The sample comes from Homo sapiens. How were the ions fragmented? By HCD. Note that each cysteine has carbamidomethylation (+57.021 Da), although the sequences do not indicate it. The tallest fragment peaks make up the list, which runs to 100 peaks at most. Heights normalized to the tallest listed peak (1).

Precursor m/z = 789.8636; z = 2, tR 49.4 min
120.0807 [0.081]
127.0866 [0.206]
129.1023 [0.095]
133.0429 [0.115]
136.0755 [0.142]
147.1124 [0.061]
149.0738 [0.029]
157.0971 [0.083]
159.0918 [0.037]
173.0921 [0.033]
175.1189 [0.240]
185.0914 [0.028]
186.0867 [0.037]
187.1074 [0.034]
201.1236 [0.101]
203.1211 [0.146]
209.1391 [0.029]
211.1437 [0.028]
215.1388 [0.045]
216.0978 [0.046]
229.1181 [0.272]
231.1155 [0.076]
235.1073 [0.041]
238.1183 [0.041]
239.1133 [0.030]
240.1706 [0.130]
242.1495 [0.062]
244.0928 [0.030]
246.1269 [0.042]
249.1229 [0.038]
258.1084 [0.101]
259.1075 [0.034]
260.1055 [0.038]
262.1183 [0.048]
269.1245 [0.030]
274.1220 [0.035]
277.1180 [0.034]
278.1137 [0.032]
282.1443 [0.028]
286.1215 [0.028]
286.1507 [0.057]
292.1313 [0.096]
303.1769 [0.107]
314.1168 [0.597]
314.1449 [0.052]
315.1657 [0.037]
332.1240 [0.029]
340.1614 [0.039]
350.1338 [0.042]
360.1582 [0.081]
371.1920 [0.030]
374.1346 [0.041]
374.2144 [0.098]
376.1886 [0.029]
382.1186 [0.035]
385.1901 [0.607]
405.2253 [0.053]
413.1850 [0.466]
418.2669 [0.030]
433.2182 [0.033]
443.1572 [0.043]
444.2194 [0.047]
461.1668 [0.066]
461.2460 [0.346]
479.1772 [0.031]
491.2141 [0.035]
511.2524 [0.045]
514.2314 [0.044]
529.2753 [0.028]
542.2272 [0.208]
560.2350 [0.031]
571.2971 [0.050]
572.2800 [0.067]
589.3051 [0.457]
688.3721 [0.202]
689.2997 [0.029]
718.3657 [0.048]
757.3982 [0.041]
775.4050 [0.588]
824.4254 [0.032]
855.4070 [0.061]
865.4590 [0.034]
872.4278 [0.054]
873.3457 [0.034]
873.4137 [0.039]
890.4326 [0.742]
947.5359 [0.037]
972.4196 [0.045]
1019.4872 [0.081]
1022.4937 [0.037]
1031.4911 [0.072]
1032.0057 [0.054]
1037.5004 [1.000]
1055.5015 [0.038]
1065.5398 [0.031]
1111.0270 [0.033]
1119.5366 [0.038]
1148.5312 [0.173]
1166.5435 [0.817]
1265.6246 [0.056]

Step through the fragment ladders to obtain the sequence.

The precursor at m/z 789.8636 with charge 2+ has a neutral mass of 1577.713 Da.

We read the y series from the C-terminus, starting from water plus a proton (19.018):
y1 175.1189: +156.1011 = R
y2 303.1769: +128.0580 = Q
y3 374.2144: +71.0375 = A
y4 461.2460: +87.0316 = S
y5 589.3051: +128.0591 = Q
y6 688.3721: +99.0670 = V
y7 775.4050: +87.0329 = S
y8 890.4326: +115.0276 = D
y9 1037.5004: +147.0678 = F
y10 1166.5435: +129.0431 = E
Remaining mass between the last y ion and MH+: 412.18 = a gap that this step does not resolve

Starting from a proton (1.007), the b series reads from the N-terminus:
b(n) 314.1168: +313.1095 = a gap that this step does not resolve
b(n) 413.1850: +99.0682 = V
b(n) 542.2272: +129.0422 = E
b(n) 689.2997: +147.0725 = F

Partial sequence: [313.1095]VEFDSVQSAQR.

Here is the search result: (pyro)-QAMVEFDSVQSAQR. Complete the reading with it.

313.1095 Da is (pyro)-QAM, whose residues add up to 313.110.
Calculated mass 1577.714 Da; observed 1577.713 Da.

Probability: 0.99
Fragment ions: immonium F = 120.08; y1 = 175.12; internal SV = 187.11; internal VE-CO = 201.12; internal MV-CO = 203.12; internal QS = 216.10; internal VE = 229.12; internal MV = 231.12; internal EF-CO = 249.12; internal EF-H2O = 259.11; internal EF = 277.12; a3 = 286.12; y2-NH3 = 286.15; y2 = 303.18; b3 = 314.12; internal SVQ = 315.17; internal FDS-H2O = 332.12; internal FDS = 350.13; internal MVE = 360.16; y3 = 374.21; internal VEF = 376.19; a4 = 385.19; b4 = 413.19; y4-NH3 = 444.22; y4 = 461.25; internal EFDS = 479.18; internal VEFD = 491.21; a5 = 514.23; b5 = 542.23; y5-H2O = 571.30; y5-NH3 = 572.28; y5 = 589.31; y6 = 688.37; b6 = 689.30; y7-H2O = 757.40; y7 = 775.41; y8-H2O = 872.43; b8-H2O = 873.35; y8-NH3 = 873.41; y8 = 890.43; b9-H2O = 972.42; y9-H2O = 1019.49; y9 = 1037.50; y10-H2O = 1148.53; y10 = 1166.54